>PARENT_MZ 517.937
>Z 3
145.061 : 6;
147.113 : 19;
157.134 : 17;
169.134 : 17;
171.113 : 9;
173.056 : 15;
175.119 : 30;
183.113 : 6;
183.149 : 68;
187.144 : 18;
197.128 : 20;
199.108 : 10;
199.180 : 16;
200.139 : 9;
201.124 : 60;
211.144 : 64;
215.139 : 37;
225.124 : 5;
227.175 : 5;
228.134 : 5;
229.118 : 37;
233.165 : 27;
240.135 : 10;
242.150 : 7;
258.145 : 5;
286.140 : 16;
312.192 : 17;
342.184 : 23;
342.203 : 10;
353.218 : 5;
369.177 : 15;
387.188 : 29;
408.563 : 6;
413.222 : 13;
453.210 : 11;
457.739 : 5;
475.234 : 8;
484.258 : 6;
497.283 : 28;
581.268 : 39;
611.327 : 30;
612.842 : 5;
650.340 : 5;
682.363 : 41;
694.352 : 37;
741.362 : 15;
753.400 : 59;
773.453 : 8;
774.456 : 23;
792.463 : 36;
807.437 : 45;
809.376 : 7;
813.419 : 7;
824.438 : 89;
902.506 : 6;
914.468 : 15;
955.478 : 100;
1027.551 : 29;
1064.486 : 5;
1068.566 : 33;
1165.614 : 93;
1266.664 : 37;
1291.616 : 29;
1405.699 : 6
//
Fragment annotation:
145.061 → a2
147.113 → y1
171.113 → internal TP-CO
173.056 → b2
183.149 → internal PL-CO
187.144 → internal IT-CO
197.128 → internal IT-H2O
199.108 → internal TP
201.124 → internal DI-CO
211.144 → internal PL
215.139 → internal IT
229.118 → internal DI
258.145 → a3
286.140 → b3
312.192 → internal ITP
342.184 → internal PLM
369.177 → b4-H2O
387.188 → b4
413.222 → internal PLMA
484.258 → internal PLMAA
497.283 → y5
611.327 → y6
682.363 → y7
753.400 → y8
824.438 → y9
955.478 → y10
1068.566 → y11
1165.614 → y12
1266.664 → y13
1405.699 → b15
First choice: GDITPLMAAANGGHVK (confidence 0.99)
Bonds covered: 11 of 15
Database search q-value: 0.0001
Species: Mus musculus
Neutral mass: 1550.789 Da
Residues whose order the peaks leave open: G1-D2, G12-V15

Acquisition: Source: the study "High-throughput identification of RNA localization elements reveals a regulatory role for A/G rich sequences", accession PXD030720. Sampled organism(s): Mus musculus. The sample: material: RNA pull-down eluate from differentiated neuronal cell lysate; extract: desthiobiotinylated RNA affinity purification. The protease here was trypsin. These spectra were measured on Q Exactive HF. Fragment m/z values are singly charged equivalents where a charge could be assigned, and as recorded otherwise.